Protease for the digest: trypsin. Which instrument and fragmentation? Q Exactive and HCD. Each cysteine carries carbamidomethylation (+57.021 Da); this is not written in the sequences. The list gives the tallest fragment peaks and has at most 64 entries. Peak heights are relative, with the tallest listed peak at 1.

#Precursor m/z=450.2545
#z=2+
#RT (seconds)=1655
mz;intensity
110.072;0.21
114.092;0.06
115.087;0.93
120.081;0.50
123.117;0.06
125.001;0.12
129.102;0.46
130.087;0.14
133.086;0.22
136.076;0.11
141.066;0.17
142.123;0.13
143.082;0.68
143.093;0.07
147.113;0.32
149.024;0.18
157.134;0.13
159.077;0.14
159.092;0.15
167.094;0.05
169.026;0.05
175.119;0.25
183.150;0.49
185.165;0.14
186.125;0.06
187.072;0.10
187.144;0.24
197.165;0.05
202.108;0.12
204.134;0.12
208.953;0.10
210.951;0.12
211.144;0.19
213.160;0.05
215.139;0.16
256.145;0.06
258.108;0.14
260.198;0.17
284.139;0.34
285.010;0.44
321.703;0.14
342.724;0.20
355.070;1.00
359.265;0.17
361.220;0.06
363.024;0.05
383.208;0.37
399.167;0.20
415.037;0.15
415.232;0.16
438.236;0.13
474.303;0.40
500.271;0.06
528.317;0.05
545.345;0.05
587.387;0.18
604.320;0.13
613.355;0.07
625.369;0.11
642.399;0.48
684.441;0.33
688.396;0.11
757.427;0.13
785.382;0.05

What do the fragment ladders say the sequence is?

Precursor m/z 450.2545 at 2+ works out to 898.494 Da neutral mass.

From the C-terminus, the y series, with water plus one proton (19.018) as its origin:
y1 147.113: +128.095 = K
y2 260.198: +113.085 = L/I
y3 359.265: +99.067 = V
y4 545.345: +186.080 = W
y5 642.399: +97.054 = P
y6 757.427: +115.028 = D
How far from the last y ion to MH+? 142.07 = maybe A + A

b ladder from the N-terminus, baseline proton = 1.007:
b2 143.082: +142.075 = maybe A + A
b3 258.108: +115.026 = D

Partial sequence: [142.075 Da]DPWVLK. Mass does not tell L from I, so L stands for either.

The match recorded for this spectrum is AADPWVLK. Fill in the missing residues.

- AA: calculated 142.074, observed 142.075
Peptide mass: 898.491 Da (calculated).

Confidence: 99%
Assignments:
* 147.113 = y1
* 260.198 = y2
* 359.265 = y3
* 545.345 = y4
* 642.399 = y5
* 321.703 = y5^2
* 757.427 = y6
* 143.082 = b2
* 258.108 = b3
* 129.102 = y1-H2O
* 130.087 = y1-NH3
* 528.317 = y4-NH3
* 625.369 = y5-NH3
* 115.087 = a2
* 383.208 = int(PWV)
* 399.167 = int(DPW)
* 159.092 = imm W